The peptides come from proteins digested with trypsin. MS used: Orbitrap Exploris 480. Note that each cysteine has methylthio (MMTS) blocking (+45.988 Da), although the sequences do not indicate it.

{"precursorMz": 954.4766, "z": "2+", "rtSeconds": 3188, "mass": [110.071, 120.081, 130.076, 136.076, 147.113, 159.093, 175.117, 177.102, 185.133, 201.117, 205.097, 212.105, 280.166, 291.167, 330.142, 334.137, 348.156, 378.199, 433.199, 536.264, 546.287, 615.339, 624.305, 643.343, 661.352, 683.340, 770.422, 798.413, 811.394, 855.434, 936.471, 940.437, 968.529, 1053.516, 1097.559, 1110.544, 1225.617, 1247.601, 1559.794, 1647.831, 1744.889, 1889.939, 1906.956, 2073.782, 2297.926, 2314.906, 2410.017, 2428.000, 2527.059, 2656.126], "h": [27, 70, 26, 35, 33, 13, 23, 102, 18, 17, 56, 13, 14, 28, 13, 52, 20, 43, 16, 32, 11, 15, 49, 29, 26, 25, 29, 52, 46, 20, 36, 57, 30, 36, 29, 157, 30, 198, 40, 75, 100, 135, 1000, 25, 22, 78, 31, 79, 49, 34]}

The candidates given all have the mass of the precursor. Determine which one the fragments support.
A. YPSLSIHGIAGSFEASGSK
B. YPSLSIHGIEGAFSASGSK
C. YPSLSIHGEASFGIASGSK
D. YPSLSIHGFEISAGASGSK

B, namely YPSLSIHGIEGAFSASGSK.

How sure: 99%
Assignments:
mz,ion
110.071,immonium H
120.081,immonium F
136.076,immonium Y
147.113,y1
291.167,y3
330.142,b3-H2O
348.156,b3
378.199,y4
536.264,y6
624.305,y13²⁺
643.343,b6-H2O
661.352,b6
683.340,y7
770.422,a7
798.413,b7
811.394,y9
855.434,b8
940.437,y10
968.529,b9
1053.516,y11
1097.559,b10
1110.544,y12
1225.617,b12
1247.601,y13
1647.831,y17
1744.889,y18